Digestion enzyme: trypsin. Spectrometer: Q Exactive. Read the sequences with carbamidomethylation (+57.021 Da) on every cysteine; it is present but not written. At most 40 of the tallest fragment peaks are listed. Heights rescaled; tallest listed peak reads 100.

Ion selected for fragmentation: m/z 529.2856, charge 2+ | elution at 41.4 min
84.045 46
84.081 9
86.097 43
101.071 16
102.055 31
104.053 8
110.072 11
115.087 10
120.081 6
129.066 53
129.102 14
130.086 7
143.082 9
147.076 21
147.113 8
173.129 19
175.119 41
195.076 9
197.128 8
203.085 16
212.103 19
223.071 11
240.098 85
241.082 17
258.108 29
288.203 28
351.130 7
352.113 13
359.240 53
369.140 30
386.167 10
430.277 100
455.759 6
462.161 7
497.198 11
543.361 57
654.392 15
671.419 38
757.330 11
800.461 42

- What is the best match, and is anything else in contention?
  EQEQLAALR
Assignment confidence: 0.99

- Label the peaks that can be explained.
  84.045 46 E-H2O immonium
84.081 9 unassigned
86.097 43 L/I immonium
101.071 16 Q immonium
102.055 31 a(1)
104.053 8 unassigned
110.072 11 unassigned
115.087 10 int AA-CO
120.081 6 unassigned
129.066 53 unassigned
129.102 14 unassigned
130.086 7 unassigned
143.082 9 int AA
147.076 21 unassigned
147.113 8 unassigned
173.129 19 unassigned
175.119 41 y(1)
195.076 9 unassigned
197.128 8 unassigned
203.085 16 unassigned
212.103 19 unassigned
223.071 11 unassigned
240.098 85 b(2)-H2O
241.082 17 b(2)-NH3
258.108 29 b(2)
288.203 28 y(2)
351.130 7 unassigned
352.113 13 unassigned
359.240 53 y(3)
369.140 30 b(3)-H2O
386.167 10 int QEQ
430.277 100 y(4)
455.759 6 y(8)-H2O 2+
462.161 7 unassigned
497.198 11 b(4)-H2O
543.361 57 y(5)
654.392 15 y(6)-NH3
671.419 38 y(6)
757.330 11 unassigned
800.461 42 y(7)

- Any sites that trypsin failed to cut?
  Missed sites: 0.

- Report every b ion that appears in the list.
  b2.